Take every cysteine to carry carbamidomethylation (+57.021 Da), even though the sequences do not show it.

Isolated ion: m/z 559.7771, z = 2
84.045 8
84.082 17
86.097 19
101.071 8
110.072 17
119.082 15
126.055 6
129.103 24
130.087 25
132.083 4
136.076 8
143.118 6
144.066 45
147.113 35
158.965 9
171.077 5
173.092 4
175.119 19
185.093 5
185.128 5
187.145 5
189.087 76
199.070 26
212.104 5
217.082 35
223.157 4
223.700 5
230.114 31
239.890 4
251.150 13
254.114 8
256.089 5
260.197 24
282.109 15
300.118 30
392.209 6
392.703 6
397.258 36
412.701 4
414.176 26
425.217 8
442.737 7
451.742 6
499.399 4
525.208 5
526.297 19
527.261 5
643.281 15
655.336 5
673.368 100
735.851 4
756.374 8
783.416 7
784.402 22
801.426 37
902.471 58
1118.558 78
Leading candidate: DTTQFEHIK (prob. 99%)
Molecular formula: C49H75N13O17
Theoretical neutral mass: 1117.5404 Da
Precursor mass error: -0.7 ppm
Intensity explained: 71%
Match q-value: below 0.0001
Observed mass: 1117.540 Da
Marked peaks: 84.05 -> E-H2O immonium | 84.08 -> K-NH3 immonium | 86.10 -> L/I immonium | 101.07 -> Q immonium | 110.07 -> H immonium | 129.10 -> y1-H2O | 130.09 -> y1-NH3 | 147.11 -> y1 | 189.09 -> a2 | 199.07 -> b2-H2O | 212.10 -> internal TQ-H2O | 217.08 -> b2 | 223.16 -> internal HI-CO | 230.11 -> internal TQ | 251.15 -> internal HI | 260.20 -> y2 | 300.12 -> b3-H2O | 392.21 -> y6-H2O 2+ | 392.70 -> y6-NH3 2+ | 397.26 -> y3 | 414.18 -> internal FEH | 442.74 -> y7-H2O 2+ | 451.74 -> y7 2+ | 526.30 -> y4 | 527.26 -> internal FEHI | 673.37 -> y5 | 783.42 -> y6-H2O | 784.40 -> y6-NH3 | 801.43 -> y6 | 902.47 -> y7

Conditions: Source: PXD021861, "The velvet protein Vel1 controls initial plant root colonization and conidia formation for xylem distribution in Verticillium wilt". The origin of the sample is Verticillium dahliae JR2. Experimental condition: strain: JR2; material: mycelium; medium: potato dextrose medium; time: 72 h growth; extract: GFP-Trap affinity pull-down. Enzymatic digestion was performed using trypsin. Acquired on Q Exactive HF. Note that fragments of known charge are reported as if singly charged.